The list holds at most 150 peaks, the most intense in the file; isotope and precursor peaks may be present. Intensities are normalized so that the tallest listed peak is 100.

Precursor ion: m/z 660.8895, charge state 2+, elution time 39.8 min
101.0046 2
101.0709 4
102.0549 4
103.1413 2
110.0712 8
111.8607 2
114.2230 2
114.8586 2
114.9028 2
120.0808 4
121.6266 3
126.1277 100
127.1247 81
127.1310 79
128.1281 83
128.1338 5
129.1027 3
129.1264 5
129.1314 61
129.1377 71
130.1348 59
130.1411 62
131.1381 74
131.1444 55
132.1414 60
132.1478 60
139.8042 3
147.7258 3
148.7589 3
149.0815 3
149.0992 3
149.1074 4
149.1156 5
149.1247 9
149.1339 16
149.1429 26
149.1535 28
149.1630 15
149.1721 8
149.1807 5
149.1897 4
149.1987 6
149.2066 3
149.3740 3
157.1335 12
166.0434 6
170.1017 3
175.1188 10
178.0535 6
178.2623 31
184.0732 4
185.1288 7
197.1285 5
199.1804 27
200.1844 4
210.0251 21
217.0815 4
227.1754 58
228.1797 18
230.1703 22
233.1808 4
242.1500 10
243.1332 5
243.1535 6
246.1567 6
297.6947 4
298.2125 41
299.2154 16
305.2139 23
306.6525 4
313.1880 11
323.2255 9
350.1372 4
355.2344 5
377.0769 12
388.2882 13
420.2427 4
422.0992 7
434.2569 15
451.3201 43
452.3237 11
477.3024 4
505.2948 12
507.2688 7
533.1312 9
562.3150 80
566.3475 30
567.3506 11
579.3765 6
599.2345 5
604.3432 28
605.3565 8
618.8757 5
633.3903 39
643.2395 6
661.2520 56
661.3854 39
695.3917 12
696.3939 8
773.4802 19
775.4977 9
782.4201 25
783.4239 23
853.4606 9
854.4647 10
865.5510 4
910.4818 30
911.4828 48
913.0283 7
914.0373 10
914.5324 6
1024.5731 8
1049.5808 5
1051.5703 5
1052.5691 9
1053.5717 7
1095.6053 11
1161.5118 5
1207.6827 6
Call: LALGGLTEDK[TMTpro]
Probability: 98%
Could also be: nothing close
Calculated mass: 1319.7621 Da; Precursor mass error: +1.8 ppm; Backbone bonds with an ion: 7 of 9; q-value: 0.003; Source protein: Golgb1 protein (Golgb1, B2RWW2); Precursor neutral mass: 1319.764 Da
Assigned peaks: y1 451.3201; y2 566.3475; y3 695.3917; y9 1207.6827; y9++ 604.3432; b2 185.1288; b3 298.2125; b4 355.2344; a2 157.1335; immonium E 102.0549; intact tag 305.2139; tag reporter 126.1277; tag reporter 127.1247; tag reporter 127.1310; tag reporter 128.1281; tag reporter 128.1338; tag reporter 129.1264; tag reporter 129.1314; tag reporter 129.1377; tag reporter 130.1348; tag reporter 130.1411; tag reporter 131.1381; tag reporter 131.1444; tag reporter 132.1414; tag reporter 132.1478; b3 M+1 299.2154; y1 M+1 452.3237; y2 M+1 567.3506; y3 M+1 696.3939

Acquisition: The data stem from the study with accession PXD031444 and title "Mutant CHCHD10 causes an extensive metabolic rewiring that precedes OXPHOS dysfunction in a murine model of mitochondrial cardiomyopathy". Source species: Mus musculus. The sample: material: heart. Digestion of the proteins employed trypsin. The fragmentation method was HCD, and the measurements were made on Orbitrap Fusion Lumos.